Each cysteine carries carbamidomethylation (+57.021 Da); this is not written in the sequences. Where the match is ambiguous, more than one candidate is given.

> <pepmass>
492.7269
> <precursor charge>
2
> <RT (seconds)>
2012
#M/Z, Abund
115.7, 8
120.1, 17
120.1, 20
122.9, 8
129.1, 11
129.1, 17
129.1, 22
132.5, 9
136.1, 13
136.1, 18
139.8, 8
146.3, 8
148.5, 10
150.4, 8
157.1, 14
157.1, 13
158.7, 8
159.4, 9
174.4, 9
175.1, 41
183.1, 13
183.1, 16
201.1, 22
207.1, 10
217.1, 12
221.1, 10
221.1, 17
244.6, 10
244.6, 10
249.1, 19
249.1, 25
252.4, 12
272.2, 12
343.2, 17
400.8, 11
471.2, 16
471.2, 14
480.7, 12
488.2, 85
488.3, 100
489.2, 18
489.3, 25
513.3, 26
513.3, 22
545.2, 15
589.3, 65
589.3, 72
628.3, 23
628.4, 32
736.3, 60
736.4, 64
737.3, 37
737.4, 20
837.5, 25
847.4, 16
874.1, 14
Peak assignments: 175.1 -> y1 | 488.3 -> y4 | 244.6 -> y4²⁺ | 589.3 -> y5 | 736.4 -> y6 | 837.5 -> y7 | 249.1 -> b2 | 157.1 -> y1-H2O | 471.2 -> y4-NH3 | 221.1 -> a2 | 489.2 -> y4 iso1 | 737.3 -> y6 iso1
Best match: M(+15.99)TFTPSER
Confidence: almost certain, 99%
Other possibilities: n/a
Modified residues: oxidation on M1; Elemental formula: C41H65N11O15S; Monoisotopic mass: 983.4382 Da; Share of listed intensity explained: 35%; Bonds covered: 5 of 7; Precursor neutral mass: 983.439 Da; Stretches of unproven order: P5-E7

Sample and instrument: Cleaved with trypsin. These spectra were measured on Orbitrap Fusion Lumos. Fragment m/z values are accurate only to about 0.5.